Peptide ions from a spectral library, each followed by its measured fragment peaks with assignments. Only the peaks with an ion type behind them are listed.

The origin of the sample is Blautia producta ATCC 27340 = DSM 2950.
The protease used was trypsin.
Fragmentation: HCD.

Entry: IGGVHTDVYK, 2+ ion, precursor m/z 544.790
m/z: 488.245 | I: 1.000 | label: y9++
m/z: 129.102 | I: 0.828 | label: y1-H2O
m/z: 147.112 | I: 0.675 | label: y1
m/z: 975.482 | I: 0.623 | label: y9
m/z: 762.372 | I: 0.545 | label: y6
m/z: 779.403 | I: 0.495 | label: b8
m/z: 136.075 | I: 0.485 | label: immonium Y
m/z: 130.085 | I: 0.446 | label: y1-NH3
m/z: 625.315 | I: 0.441 | label: y5
m/z: 228.133 | I: 0.415 | label: b3
m/z: 381.690 | I: 0.375 | label: y6++
m/z: 680.332 | I: 0.355 | label: b7
m/z: 110.071 | I: 0.330 | label: immonium H
m/z: 310.173 | I: 0.273 | label: y2
m/z: 299.205 | I: 0.273 | label: a4
m/z: 942.466 | I: 0.269 | label: b9
m/z: 409.242 | I: 0.241 | label: y3
m/z: 459.734 | I: 0.199 | label: y8++
m/z: 918.456 | I: 0.168 | label: y8
m/z: 524.269 | I: 0.149 | label: y4
m/z: 171.112 | I: 0.142 | label: b2
m/z: 479.239 | I: 0.141 | label: y9-H2O++
m/z: 761.388 | I: 0.137 | label: b8-H2O
m/z: 436.266 | I: 0.129 | label: a5
m/z: 464.259 | I: 0.125 | label: b5
m/z: 744.366 | I: 0.112 | label: y6-H2O
m/z: 316.147 | I: 0.110 | label: int(TDV)
m/z: 143.117 | I: 0.107 | label: a2
m/z: 924.450 | I: 0.099 | label: b9-H2O
m/z: 535.786 | I: 0.097 | label: prec-H2O++
m/z: 372.686 | I: 0.093 | label: y6-H2O++
m/z: 239.113 | I: 0.090 | label: int(HT)
m/z: 453.205 | I: 0.081 | label: int(VHTD)
m/z: 327.202 | I: 0.075 | label: b4
m/z: 354.138 | I: 0.074 | label: int(HTD)
m/z: 431.224 | I: 0.066 | label: y7++
m/z: 662.319 | I: 0.061 | label: b7-H2O
Chance of being right: 99%

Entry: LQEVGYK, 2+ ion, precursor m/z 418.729
m/z: 706.339 | I: 1.000 | label: y6-NH3
m/z: 595.309 | I: 0.825 | label: y5
m/z: 129.102 | I: 0.699 | label: y1-H2O
m/z: 147.112 | I: 0.620 | label: y1
m/z: 367.197 | I: 0.610 | label: y3
m/z: 723.365 | I: 0.512 | label: y6
m/z: 466.265 | I: 0.475 | label: y4
m/z: 136.075 | I: 0.354 | label: immonium Y
m/z: 242.149 | I: 0.336 | label: b2
m/z: 130.086 | I: 0.326 | label: y1-NH3
m/z: 577.301 | I: 0.324 | label: y5-H2O
m/z: 705.354 | I: 0.221 | label: y6-H2O
m/z: 225.123 | I: 0.209 | label: b2-NH3
m/z: 201.123 | I: 0.204 | label: int(EV-CO)
m/z: 310.177 | I: 0.188 | label: y2
m/z: 102.055 | I: 0.157 | label: immonium E
m/z: 353.180 | I: 0.151 | label: b3-H2O
m/z: 101.071 | I: 0.148 | label: immonium Q
m/z: 286.139 | I: 0.127 | label: int(EVG)
m/z: 229.118 | I: 0.126 | label: int(EV)
m/z: 211.108 | I: 0.096 | label: int(EV-H2O)
Chance of being right: 99%

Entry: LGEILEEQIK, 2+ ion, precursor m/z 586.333
m/z: 759.423 | I: 1.000 | label: y6
m/z: 300.154 | I: 0.833 | label: b3
m/z: 646.339 | I: 0.609 | label: y5
m/z: 171.112 | I: 0.557 | label: b2
m/z: 102.055 | I: 0.513 | label: immonium E
m/z: 872.504 | I: 0.474 | label: y7
m/z: 1058.566 | I: 0.424 | label: y9
m/z: 129.102 | I: 0.354 | label: y1-H2O
m/z: 147.112 | I: 0.307 | label: y1
m/z: 517.297 | I: 0.232 | label: y4
m/z: 130.086 | I: 0.191 | label: y1-NH3
m/z: 101.071 | I: 0.160 | label: immonium Q
m/z: 500.231 | I: 0.144 | label: int(LEEQ)
m/z: 1001.537 | I: 0.142 | label: y8
m/z: 413.236 | I: 0.134 | label: b4
m/z: 260.195 | I: 0.128 | label: y2
m/z: 385.242 | I: 0.119 | label: a4
m/z: 272.159 | I: 0.117 | label: a3
m/z: 143.117 | I: 0.113 | label: a2
m/z: 387.149 | I: 0.109 | label: int(EEQ)
m/z: 388.252 | I: 0.079 | label: y3
Chance of being right: 99%

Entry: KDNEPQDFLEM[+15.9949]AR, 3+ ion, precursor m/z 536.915
m/z: 120.080 | I: 1.000 | label: immonium F
m/z: 102.054 | I: 0.869 | label: immonium E
m/z: 522.231 | I: 0.467 | label: y4
m/z: 827.344 | I: 0.354 | label: b7
m/z: 458.233 | I: 0.344 | label: y4-CH4SO
m/z: 571.317 | I: 0.333 | label: y5-CH4SO
m/z: 635.312 | I: 0.326 | label: y5
m/z: 487.210 | I: 0.288 | label: b4
m/z: 897.413 | I: 0.286 | label: y7
m/z: 175.117 | I: 0.262 | label: y1
m/z: 244.128 | I: 0.255 | label: b2
m/z: 341.143 | I: 0.232 | label: b3-NH3
m/z: 101.070 | I: 0.220 | label: immonium Q
m/z: 104.052 | I: 0.192 | label: immonium M
m/z: 226.117 | I: 0.162 | label: b2-H2O
m/z: 393.192 | I: 0.158 | label: y3
Chance of being right: 99%

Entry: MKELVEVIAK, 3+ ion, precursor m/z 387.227
m/z: 129.101 | I: 1.000 | label: y1-H2O
m/z: 218.147 | I: 0.910 | label: y2
m/z: 147.111 | I: 0.908 | label: y1
m/z: 559.338 | I: 0.635 | label: y5
m/z: 130.085 | I: 0.481 | label: y1-NH3
m/z: 331.230 | I: 0.454 | label: y3
m/z: 430.298 | I: 0.405 | label: y4
m/z: 201.122 | I: 0.386 | label: y2-NH3
m/z: 104.052 | I: 0.295 | label: immonium M
m/z: 102.054 | I: 0.271 | label: immonium E
m/z: 502.264 | I: 0.240 | label: b4
m/z: 541.327 | I: 0.204 | label: y5-H2O
m/z: 342.198 | I: 0.200 | label: int(ELV)
m/z: 200.137 | I: 0.165 | label: y2-H2O
m/z: 389.181 | I: 0.164 | label: b3
m/z: 260.140 | I: 0.133 | label: b2
m/z: 324.188 | I: 0.111 | label: int(ELV-H2O)
m/z: 730.369 | I: 0.087 | label: b6
Chance of being right: 90%